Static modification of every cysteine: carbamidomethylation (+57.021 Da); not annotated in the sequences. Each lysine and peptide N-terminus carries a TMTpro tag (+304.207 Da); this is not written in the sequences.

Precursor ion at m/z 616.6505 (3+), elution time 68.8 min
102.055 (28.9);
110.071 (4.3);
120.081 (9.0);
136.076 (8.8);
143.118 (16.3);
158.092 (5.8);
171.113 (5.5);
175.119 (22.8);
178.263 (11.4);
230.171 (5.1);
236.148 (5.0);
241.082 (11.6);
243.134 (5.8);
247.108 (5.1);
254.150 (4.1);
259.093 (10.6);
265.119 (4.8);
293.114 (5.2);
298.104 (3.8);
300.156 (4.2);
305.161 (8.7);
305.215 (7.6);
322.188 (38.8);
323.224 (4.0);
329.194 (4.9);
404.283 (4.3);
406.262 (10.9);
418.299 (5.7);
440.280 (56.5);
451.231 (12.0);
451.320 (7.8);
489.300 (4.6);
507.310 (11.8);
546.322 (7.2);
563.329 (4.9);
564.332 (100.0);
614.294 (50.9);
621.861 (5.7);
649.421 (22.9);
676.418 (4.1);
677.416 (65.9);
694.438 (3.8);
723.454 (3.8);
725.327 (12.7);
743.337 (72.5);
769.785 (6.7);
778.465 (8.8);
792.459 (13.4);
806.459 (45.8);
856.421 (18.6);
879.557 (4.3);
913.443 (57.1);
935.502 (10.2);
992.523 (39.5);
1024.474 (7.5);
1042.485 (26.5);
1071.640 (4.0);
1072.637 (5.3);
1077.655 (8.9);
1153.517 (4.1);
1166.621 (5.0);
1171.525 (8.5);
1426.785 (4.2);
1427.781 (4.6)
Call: TTGLEEGIEYEFR (confidence 99%)
Mods: only the fixed ones | Chemical formula: C76[13C]7H127N17[15N]2O28 | Monoisotopic mass: 1846.9273 Da | Precursor error: +1.3 ppm | Matched intensity: 80% | Cleavages seen: 12 of 12 | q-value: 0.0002 | Protein match: Titin (Ttn, A2ASS6) | Protein positions: 24191-24203 | Order taken from the database: none
Fragment ions:
m/z 102.055: immonium E
m/z 120.081: immonium F
m/z 136.076: immonium Y
m/z 143.118: int. GL-CO
m/z 158.092: y1-NH3
m/z 171.113: int. GL
m/z 175.119: y1
m/z 241.082: int. EE-H2O
m/z 243.134: int. LE
m/z 259.093: int. EE
m/z 265.119: int. EY-CO
m/z 293.114: int. EY
m/z 300.156: int. GLE
m/z 305.161: y2-NH3
m/z 305.215: whole tag
m/z 322.188: y2
m/z 406.262: b1
m/z 451.231: y3
m/z 489.300: b2-H2O
m/z 507.310: b2
m/z 546.322: b3-H2O
m/z 564.332: b3
m/z 614.294: y4
m/z 649.421: a4
m/z 677.416: b4
m/z 725.327: y5-H2O
m/z 743.337: y5
m/z 778.465: a5
m/z 806.459: b5
m/z 856.421: y6
m/z 913.443: y7
m/z 935.502: b6
m/z 992.523: b7
m/z 1024.474: y8-H2O
m/z 1042.485: y8
m/z 1153.517: y9-H2O
m/z 1171.525: y9

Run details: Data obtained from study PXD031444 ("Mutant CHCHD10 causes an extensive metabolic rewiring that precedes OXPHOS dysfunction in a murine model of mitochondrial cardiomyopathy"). The sample was prepared from Mus musculus. Experimental condition: material: heart. The protease used was trypsin. Acquired on Orbitrap Fusion Lumos with HCD.